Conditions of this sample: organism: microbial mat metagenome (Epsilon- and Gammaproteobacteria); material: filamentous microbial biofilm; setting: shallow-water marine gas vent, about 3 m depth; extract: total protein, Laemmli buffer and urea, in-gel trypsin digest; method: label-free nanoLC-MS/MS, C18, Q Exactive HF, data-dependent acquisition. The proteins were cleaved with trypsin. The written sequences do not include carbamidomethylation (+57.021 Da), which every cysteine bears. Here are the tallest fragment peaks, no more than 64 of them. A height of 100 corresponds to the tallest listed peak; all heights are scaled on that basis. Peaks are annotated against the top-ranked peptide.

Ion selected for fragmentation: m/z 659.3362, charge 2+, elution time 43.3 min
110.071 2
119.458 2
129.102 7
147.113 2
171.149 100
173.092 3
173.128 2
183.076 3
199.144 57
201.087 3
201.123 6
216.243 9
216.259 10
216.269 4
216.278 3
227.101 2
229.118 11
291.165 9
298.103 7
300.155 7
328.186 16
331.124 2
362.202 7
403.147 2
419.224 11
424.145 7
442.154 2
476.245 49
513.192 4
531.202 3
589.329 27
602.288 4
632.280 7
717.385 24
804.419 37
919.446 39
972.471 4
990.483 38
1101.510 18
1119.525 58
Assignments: y1+ = 147.113 | y3+ = 291.165 | y4+ = 362.202 | y5+ = 419.224 | y6+ = 476.245 | y7+ = 589.329 | y9+ = 717.385 | y10+ = 804.419 | y11+ = 919.446 | y12+ = 990.483 | y13+ = 1119.525 | b2+ = 199.144 | b3+ = 328.186 | y1-H2O+ = 129.102 | y12-H2O+ = 972.471 | y13-H2O+ = 1101.510 | a2+ = 171.149 | int(EA-CO) = 173.092 | int(EA-H2O) = 183.076 | int(EA) = 201.087 | int(VE-CO) = 201.123 | int(VE) = 229.118 | int(VEA) = 300.155 | int(ADSG) = 331.124 | int(EADS) = 403.147
Rank 1: VVEADSGAIGGAGSK
Estimated confidence: firm
Elemental formula: C54H92N16O22; Calculated monoisotopic mass: 1316.6572 Da; Precursor error: +0.5 ppm; Explained intensity: 89%; Observed mass: 1316.658 Da; Order not fixed by the main ion series: G7-A8, G13-S14